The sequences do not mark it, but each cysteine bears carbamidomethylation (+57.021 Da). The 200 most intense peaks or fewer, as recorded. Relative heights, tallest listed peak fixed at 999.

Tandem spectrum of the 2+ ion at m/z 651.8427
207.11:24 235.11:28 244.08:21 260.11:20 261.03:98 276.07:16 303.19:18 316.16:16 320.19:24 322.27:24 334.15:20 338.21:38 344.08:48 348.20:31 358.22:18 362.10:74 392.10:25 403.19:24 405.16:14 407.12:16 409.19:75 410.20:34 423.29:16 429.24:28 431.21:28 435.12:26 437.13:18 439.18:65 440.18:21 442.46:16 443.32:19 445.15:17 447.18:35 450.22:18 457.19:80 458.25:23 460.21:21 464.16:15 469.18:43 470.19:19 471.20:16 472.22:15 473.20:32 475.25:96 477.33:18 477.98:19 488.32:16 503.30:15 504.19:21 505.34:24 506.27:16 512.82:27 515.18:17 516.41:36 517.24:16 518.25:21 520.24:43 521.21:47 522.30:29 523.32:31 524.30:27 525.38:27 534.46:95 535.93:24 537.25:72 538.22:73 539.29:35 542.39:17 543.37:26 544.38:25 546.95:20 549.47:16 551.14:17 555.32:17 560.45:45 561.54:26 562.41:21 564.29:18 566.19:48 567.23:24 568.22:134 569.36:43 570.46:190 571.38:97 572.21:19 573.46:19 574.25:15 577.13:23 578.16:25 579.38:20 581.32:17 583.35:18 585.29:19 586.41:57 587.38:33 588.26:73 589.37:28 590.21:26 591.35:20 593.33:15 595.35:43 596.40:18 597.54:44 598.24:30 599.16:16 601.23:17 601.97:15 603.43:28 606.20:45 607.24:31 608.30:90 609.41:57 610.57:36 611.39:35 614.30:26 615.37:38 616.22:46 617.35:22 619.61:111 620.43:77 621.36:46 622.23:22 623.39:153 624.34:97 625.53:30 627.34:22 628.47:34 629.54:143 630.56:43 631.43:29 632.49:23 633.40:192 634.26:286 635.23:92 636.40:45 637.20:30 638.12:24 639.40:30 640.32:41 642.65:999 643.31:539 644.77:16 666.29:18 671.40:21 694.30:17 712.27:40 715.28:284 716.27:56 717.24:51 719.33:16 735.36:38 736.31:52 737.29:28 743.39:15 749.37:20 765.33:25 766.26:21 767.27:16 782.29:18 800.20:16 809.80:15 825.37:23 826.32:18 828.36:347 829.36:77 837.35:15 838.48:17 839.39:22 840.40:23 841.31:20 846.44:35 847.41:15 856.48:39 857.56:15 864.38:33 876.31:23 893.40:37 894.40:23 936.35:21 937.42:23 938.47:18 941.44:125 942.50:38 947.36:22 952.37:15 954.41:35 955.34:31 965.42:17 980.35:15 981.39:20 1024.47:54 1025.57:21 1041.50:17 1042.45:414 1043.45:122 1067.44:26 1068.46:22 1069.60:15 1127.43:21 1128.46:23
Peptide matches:
- LM[+15.9949]TILFETYR (prob. 0.99)
PTMs: oxidation on M2; Formula: C60H95N13O17S; Calculated monoisotopic mass: 1301.6690 Da; Bonds covered: 8 of 9; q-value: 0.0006; Residues whose order the peaks leave open: L1-M2
Assignments: 261.03: b2 | 338.21: y2 | 344.08: b3-H2O | 362.10: b3 | 439.18: y3 | 440.18: y3 isotope | 447.18: a4 | 457.19: b4-H2O | 458.25: b4-H2O isotope | 475.25: b4 | 568.22: y4 | 569.36: y4 isotope | 588.26: b5 | 589.37: b5 isotope | 642.65: p-H2O 2+ | 715.28: y5 | 716.27: y5 isotope | 735.36: b6 | 828.36: y6 | 829.36: y6 isotope | 864.38: b7 | 941.44: y7 | 942.50: y7 isotope | 1024.47: y8-H2O | 1042.45: y8 | 1043.45: y8 isotope | 1128.46: b9

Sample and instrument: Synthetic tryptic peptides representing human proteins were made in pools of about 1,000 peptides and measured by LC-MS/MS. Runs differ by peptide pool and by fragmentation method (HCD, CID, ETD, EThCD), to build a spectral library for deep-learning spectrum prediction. Sample conditions: run type: standard; material: synthetic tryptic peptide pool. For these measurements the instrument was Orbitrap Fusion ETD and fragmentation was done by CID. Expect fragment mass errors of up to 0.5 m/z. The sample consists of synthetic peptides.